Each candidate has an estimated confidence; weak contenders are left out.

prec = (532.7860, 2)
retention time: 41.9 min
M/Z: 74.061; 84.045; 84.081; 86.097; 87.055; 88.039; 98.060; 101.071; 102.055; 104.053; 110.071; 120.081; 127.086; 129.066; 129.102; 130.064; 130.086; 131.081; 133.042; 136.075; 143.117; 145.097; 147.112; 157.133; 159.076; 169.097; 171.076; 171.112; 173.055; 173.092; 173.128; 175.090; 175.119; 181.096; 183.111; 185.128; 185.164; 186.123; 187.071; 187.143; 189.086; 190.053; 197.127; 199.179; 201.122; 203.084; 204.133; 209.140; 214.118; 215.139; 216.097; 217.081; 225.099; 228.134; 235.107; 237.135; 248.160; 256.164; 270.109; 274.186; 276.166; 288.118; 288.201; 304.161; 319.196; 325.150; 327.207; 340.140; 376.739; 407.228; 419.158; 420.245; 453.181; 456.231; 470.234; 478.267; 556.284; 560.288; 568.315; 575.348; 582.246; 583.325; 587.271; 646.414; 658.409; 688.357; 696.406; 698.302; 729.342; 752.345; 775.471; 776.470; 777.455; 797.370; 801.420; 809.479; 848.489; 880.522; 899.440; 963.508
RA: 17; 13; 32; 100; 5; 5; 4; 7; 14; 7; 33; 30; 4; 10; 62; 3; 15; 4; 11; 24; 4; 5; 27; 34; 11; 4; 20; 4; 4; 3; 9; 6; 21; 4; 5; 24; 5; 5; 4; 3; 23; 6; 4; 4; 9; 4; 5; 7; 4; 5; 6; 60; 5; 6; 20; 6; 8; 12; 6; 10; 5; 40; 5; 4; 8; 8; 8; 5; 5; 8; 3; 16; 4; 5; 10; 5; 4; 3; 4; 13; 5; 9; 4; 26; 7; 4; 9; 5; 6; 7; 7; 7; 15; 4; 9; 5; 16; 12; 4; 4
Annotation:
a1	74.061
imm. K-NH3	84.081
imm. L/I	86.097
imm. D	88.039
imm. M	104.053
y1-H2O	129.102
y1-NH3	130.086
y1	147.112
a2	189.086
b2	217.081
y2	248.160
b3-H2O	270.109
b3	288.118
y3	319.196
b4	419.158
y4	420.245
y6	646.414
y7	777.455
y8	848.489
y9	963.508
Proposed peptide: TDAMIITATK - 99%
Precursor mass error: -0.8 ppm
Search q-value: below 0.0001
From protein: Protein RCC2 homolog (100119107, A0A7M7QRQ6)
Location: 207-216
Protein's organism: Nasonia vitripennis
Observed mass: 1063.557 Da
Order not shown by the fragments: none
Probably mixed in: HGGC(cam)LGLGLAAMGSHR (3+, m/z 531.93): y1 175.119, y4 456.231, b6 582.246, y5 587.271, y7 729.342, b8 752.345

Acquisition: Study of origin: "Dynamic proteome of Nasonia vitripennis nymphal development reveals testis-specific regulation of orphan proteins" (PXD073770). The analysed material came from Nasonia vitripennis. Proteolysis: trypsin. Acquisition was done on Q Exactive HF.